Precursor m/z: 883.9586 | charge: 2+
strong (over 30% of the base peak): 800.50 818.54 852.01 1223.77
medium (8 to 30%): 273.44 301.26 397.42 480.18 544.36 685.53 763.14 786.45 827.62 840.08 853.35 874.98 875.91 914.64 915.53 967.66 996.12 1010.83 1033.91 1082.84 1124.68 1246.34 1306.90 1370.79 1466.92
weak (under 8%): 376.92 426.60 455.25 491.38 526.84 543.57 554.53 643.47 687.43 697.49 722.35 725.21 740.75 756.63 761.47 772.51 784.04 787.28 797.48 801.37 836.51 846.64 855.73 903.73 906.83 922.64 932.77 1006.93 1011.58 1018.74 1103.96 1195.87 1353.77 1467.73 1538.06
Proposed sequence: (+229.16)-APGVMDNPLVM(+15.99)HQL
ID confidence: 99%
PTMs: a TMT 6/10/11-plex tag on the N-terminus and oxidation on M11; Backbone bonds with an ion: 11 of 13; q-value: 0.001; Protein: Myosin-6 (Myh6, Q02566); Residues: 682-695; Species: Mus musculus; Cleavage: one end was not made by the enzyme
Fragment annotation: 273.44 (a_1), 301.26 (b_1), 397.42 (y_3), 455.25 (b_3), 544.36 (y_4), 554.53 (b_4), 643.47 (y_5), 685.53 (b_5), 756.63 (y_6), 772.51 (a_6), 800.50 (b_6), 801.37 (b_6 M+1), 818.54 (b_13²⁺), 836.51 (y_7-NH3), 874.98 (p-H2O²⁺), 914.64 (b_7), 915.53 (b_7 M+1), 967.66 (y_8), 1011.58 (b_8), 1124.68 (b_9), 1195.87 (a_10), 1223.77 (b_10), 1353.77 (b_11-NH3), 1370.79 (b_11), 1466.92 (y_13), 1467.73 (y_13 M+1)

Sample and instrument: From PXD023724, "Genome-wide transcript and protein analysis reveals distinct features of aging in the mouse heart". The material is from Mus musculus. Cleaved with trypsin. Acquisition details: instrument Orbitrap Fusion, fragmentation CID. The fragment scans are low resolution (about ±0.5 m/z).